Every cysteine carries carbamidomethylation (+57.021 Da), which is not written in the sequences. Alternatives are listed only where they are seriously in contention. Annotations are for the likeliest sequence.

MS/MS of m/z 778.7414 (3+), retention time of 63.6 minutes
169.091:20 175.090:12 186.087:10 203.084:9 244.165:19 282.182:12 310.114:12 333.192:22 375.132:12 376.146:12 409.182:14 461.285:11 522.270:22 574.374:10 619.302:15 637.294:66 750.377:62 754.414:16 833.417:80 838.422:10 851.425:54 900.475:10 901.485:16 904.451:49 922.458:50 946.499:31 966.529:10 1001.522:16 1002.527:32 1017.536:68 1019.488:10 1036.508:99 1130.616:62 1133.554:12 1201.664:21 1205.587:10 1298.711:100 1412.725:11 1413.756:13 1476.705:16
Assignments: 333.192 y2 +WK, 461.285 y3 +K, 574.374 y4 +L, 946.499 y7 +NEE, 1017.536 y8 +A, 1130.616 y9 +L, 1201.664 y10 +A, 1298.711 y11 +P, 310.114 b3 +HGD, 409.182 b4 +V, 522.270 b5 +L, 637.294 b6 +D, 750.377 b7 +L, 851.425 b8 +T, 922.458 b9 +A, 1036.508 b10 +N, 1133.554 b11 +P, 1001.522 b19 2+, 833.417 b8-H2O, 904.451 b9-H2O, 1019.488 b10-NH3, 186.087 int AN, 282.182 int PAL
Assignment: HGDVLDLTANPALANEELKWK
Estimated probability: 0.99
Modifications: none | Formula: C104H164N28O33 | Backbone bonds with an ion: 15 of 20 | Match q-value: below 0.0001 | From protein: UDP-glucose 4-epimerase (SMACR_01166, A0A8S8ZHJ5) | Residues: 312-332 | Species: Sordaria macrospora | Residues whose order the peaks leave open: H1-D3, N15-E17, W20-K21

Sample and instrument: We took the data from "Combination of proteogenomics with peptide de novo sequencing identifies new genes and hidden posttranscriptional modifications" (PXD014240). Species of origin: Sordaria macrospora. Sample conditions: strain: R19027 (wild type); genotype: wild type; genome: PRJNA391581; material: mycelium; time: 7 days; medium: BMM liquid medium; method: trypsin digestion, pH 8. Proteolytic enzyme: trypsin.